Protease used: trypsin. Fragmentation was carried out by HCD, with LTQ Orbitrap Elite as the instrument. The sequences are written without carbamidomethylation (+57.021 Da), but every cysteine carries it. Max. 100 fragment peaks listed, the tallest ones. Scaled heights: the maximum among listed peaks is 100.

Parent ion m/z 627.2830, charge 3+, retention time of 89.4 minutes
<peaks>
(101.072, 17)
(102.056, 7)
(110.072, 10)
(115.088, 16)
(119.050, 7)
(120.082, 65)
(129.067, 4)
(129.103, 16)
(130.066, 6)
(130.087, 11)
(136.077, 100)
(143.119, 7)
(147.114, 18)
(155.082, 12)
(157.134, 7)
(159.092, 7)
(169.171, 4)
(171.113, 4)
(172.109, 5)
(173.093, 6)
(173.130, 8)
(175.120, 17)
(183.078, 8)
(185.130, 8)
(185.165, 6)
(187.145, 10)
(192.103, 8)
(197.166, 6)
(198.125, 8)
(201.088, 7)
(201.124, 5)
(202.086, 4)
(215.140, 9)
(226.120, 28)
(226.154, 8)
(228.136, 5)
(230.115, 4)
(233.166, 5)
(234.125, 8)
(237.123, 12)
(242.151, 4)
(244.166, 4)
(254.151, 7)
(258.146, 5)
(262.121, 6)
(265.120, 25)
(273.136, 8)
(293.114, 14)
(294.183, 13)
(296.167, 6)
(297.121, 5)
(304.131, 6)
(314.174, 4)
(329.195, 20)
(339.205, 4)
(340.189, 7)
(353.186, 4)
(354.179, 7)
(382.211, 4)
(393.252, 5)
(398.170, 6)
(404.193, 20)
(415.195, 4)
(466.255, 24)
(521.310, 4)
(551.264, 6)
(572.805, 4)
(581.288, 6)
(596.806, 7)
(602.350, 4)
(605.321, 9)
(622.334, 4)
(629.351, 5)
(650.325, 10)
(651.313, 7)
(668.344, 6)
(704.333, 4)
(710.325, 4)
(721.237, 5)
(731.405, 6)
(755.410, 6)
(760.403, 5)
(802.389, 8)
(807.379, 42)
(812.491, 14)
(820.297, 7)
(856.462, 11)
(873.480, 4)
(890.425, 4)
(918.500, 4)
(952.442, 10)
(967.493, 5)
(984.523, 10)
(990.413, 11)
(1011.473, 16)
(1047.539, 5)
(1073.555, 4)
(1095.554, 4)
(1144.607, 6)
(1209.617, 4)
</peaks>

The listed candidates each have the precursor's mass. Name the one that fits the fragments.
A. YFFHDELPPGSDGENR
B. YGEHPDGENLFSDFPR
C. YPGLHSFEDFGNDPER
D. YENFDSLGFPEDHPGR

D, which is YENFDSLGFPEDHPGR. Compare the matched b and y ions: 1 for A, 1 for B, 2 for C and 9 for D.

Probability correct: 99%
Peak annotations: {"Y immonium": 136.077, "F immonium": 120.082, "y(7)": 807.379, "a(2)": 265.120, "y(4)": 466.255, "y(7)^2": 404.193, "y(3)": 329.195, "y(1)": 175.120, "y(9)": 1011.473, "b(2)": 293.114, "H immonium": 110.072, "E immonium": 102.056, "y(5)": 581.288, "internal SLG": 258.146, "y(6)": 710.325}
Likely co-fragmented peptide: QANTPGVPQQTSFQVFK, charge 3, m/z 626.33; its peaks: y(1) 147.114, y(2) 294.183, y(3) 393.252, b(4) 415.195, y(4) 521.310, b(7) 668.344, y(6) 755.410, y(7) 856.462, y(8) 984.523